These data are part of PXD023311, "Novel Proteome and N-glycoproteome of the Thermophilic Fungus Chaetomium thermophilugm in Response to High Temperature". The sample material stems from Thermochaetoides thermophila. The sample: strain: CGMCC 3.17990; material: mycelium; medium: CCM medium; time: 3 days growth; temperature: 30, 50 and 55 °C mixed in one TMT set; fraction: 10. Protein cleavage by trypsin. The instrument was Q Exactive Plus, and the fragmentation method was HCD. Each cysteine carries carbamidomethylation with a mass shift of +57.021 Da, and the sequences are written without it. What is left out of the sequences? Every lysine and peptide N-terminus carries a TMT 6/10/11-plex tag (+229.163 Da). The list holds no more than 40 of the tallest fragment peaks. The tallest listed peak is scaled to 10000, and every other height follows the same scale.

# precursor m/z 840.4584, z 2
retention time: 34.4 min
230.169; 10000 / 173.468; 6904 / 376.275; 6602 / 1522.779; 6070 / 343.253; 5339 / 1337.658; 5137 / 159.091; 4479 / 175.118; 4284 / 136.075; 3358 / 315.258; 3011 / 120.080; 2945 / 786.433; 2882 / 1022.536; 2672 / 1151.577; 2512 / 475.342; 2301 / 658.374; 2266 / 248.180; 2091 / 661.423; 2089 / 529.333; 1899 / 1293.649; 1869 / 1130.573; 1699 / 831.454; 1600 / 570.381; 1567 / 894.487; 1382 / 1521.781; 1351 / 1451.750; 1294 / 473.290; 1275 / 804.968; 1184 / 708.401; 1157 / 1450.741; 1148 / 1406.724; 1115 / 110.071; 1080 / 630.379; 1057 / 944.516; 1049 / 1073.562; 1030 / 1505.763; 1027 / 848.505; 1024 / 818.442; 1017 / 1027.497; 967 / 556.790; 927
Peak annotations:
y1: 175.12
y6: 708.40
y7: 894.49
y8: 1022.54
y9: 1151.58
y10: 1337.66
b1: 343.25
b2: 529.33
b3: 658.37
b4: 786.43
b6: 1073.56
b7: 1130.57
b8: 1293.65
b9: 1406.72
a1: 315.26
a3: 630.38
parent-H2O++: 831.45
Y immonium: 136.08
W immonium: 159.09
tag ion: 230.17
Top candidate: LWEQWTGYLVR
Confidence: almost certain, 99%
Lower-ranked matches: none found
Error: -0.7 ppm | Explained intensity: 57% | Backbone bonds with an ion: 10 of 10 | Source protein: Glutaminase-like protein (CTHT_0062180, G0SE26) | Residues: 534-544 | Protein's organism: Chaetomium thermophilum | Measured neutral mass: 1678.902 Da | Order not shown by the fragments: none